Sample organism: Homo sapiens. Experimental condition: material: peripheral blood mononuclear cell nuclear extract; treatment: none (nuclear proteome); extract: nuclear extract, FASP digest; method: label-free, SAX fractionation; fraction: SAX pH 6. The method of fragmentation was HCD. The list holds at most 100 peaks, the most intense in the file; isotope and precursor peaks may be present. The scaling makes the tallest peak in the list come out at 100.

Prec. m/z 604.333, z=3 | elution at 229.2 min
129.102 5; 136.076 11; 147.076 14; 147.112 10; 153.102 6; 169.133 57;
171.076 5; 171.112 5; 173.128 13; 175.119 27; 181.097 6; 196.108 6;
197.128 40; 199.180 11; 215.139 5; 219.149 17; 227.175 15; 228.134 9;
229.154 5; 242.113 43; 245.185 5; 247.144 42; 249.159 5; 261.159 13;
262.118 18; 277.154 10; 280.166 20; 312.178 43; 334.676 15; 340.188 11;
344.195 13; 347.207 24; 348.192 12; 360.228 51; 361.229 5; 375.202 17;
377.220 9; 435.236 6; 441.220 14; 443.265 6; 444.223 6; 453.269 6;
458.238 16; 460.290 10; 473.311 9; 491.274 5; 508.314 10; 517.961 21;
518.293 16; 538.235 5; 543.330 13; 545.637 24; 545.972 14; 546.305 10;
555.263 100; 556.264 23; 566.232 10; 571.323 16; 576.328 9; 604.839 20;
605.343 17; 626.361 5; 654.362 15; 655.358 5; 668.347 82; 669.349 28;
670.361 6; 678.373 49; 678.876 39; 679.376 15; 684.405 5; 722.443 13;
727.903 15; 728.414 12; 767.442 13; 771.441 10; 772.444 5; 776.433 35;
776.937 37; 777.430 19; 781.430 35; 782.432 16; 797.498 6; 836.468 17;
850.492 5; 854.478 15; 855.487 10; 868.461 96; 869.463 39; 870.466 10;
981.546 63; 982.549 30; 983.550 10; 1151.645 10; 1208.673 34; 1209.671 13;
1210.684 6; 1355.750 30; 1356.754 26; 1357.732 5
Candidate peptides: {"ASTPVFGGILSLINEHR": "99%"}
Bonds covered: 13 of 16
From protein: Tripeptidyl-peptidase 1 (TPP1, O14773)
Peak labels:
* 175.119 = y1
* 312.178 = y2
* 441.220 = y3
* 555.263 = y4
* 668.347 = y5
* 334.676 = y5^2
* 781.430 = y6
* 868.461 = y7
* 981.546 = y8
* 491.274 = y8^2
* 1151.645 = y10
* 576.328 = y10^2
* 1208.673 = y11
* 1355.750 = y12
* 678.373 = y12^2
* 727.903 = y13^2
* 776.433 = y14^2
* 517.961 = y14^3
* 538.235 = y4-NH3
* 242.113 = b3-H2O
* 169.133 = internal PV-CO
* 171.112 = internal GI
* 197.128 = internal PV
* 199.180 = internal IL-CO
* 219.149 = internal VF-CO
* 227.175 = internal IL
* 228.134 = internal IN
* 247.144 = internal VF
* 262.118 = internal FGG
* 344.195 = internal PVF
* 375.202 = internal FGGI
* 458.238 = internal PVFGG
* 571.323 = internal PVFGGI
* 518.293 = y14^3+i
* 556.264 = y4+i
* 669.349 = y5+i
* 678.876 = y12^2+i
* 679.376 = y12^2+2i
* 776.937 = y14^2+i
* 782.432 = y6+i
* 869.463 = y7+i
* 870.466 = y7+2i
* 982.549 = y8+i
* 983.550 = y8+2i
* 1209.671 = y11+i
* 1210.684 = y11+2i
* 1356.754 = y12+i